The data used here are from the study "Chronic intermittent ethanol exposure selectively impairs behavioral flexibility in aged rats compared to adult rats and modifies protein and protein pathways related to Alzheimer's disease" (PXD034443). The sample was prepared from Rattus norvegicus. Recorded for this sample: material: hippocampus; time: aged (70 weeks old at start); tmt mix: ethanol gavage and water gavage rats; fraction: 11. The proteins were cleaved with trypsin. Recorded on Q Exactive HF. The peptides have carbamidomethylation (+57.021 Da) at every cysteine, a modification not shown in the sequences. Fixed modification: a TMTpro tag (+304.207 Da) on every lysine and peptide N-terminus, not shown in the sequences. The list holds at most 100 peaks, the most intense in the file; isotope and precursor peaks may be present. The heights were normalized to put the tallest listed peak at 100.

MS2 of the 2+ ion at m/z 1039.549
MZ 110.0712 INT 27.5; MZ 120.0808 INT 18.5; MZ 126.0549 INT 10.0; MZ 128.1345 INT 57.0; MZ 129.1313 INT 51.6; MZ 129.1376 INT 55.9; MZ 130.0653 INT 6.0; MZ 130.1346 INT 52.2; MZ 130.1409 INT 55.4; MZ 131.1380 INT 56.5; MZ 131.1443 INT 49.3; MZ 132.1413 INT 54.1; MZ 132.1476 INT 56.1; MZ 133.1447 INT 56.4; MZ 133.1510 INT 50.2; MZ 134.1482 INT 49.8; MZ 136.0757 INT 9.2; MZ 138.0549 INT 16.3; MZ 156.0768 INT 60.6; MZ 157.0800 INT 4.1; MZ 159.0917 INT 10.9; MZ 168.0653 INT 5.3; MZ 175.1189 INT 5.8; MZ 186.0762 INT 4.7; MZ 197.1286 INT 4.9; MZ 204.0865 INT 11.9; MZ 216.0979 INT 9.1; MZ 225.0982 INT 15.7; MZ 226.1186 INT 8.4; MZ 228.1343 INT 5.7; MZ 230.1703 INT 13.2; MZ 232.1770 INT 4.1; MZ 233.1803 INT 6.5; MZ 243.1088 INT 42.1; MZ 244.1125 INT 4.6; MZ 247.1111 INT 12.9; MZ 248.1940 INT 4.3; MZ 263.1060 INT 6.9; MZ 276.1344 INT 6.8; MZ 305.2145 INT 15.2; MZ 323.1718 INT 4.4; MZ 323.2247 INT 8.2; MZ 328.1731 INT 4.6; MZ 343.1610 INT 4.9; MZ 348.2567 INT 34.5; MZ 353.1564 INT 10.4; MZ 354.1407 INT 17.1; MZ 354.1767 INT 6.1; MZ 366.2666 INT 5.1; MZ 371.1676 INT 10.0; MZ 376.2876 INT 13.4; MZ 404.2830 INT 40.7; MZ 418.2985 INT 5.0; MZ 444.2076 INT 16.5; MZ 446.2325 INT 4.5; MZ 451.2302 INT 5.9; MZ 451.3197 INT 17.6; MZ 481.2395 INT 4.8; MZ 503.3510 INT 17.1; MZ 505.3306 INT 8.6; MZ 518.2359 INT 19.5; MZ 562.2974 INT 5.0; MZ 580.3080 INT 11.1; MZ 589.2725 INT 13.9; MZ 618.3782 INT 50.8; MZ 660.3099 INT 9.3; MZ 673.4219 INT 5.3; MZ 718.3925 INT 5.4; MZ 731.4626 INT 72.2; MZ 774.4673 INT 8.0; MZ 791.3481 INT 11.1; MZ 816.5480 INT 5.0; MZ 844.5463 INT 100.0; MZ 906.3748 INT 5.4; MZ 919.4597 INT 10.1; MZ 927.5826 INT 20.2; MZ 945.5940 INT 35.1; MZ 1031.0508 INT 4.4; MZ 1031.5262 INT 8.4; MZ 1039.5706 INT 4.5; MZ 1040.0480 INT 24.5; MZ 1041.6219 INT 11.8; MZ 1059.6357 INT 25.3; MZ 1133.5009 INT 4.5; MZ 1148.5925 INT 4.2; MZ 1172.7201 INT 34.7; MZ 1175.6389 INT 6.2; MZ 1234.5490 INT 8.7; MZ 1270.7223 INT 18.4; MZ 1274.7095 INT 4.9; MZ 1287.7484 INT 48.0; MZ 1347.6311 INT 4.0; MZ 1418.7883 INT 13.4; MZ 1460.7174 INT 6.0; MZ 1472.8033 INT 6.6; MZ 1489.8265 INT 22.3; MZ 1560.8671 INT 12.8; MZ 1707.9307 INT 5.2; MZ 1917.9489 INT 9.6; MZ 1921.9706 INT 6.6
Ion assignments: imm H 110.0712; imm F 120.0808; reporter ion 128.1345; reporter ion 129.1313; reporter ion 129.1376; reporter ion 130.1346; reporter ion 130.1409; reporter ion 131.1380; reporter ion 131.1443; reporter ion 132.1413; reporter ion 132.1476; reporter ion 133.1447; reporter ion 133.1510; reporter ion 134.1482; y1+ 156.0768; y1+ isotope 157.0800; internal-TN 216.0979; y2-H2O+ 225.0982; internal-NL 228.1343; y2+ 243.1088; y2+ isotope 244.1125; internal-FQ 276.1344; tag ion 305.2145; internal-NLD 343.1610; y3-H2O+ 353.1564; y3-NH3+ 354.1407; y3+ 371.1676; a1+ 376.2876; b1+ 404.2830; internal-TNLD 444.2076; b2+ 503.3510; y4+ 518.2359; y5+ 589.2725; b3+ 618.3782; y6+ 660.3099; b4+ 731.4626; y7+ 791.3481; a5+ 816.5480; b5+ 844.5463; y8+ 906.3748; b6-H2O+ 927.5826; b6+ 945.5940; b7-H2O+ 1041.6219; b7+ 1059.6357; y10+ 1133.5009; b8+ 1172.7201; y11+ 1234.5490; b9-NH3+ 1270.7223; b9+ 1287.7484; y12+ 1347.6311; b10+ 1418.7883; y13+ 1460.7174; b11-NH3+ 1472.8033; b11+ 1489.8265; b12+ 1560.8671; b13+ 1707.9307
Peptide: VVDLITNLDMAAFQSH
P(correct): 0.99
Lower-ranked matches: -
Theoretical neutral mass: 2077.0839 Da
Matched intensity: 81%
Backbone bonds with an ion: 15 of 15
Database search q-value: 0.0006
Specificity: one end was not made by the enzyme
Order taken from the database: none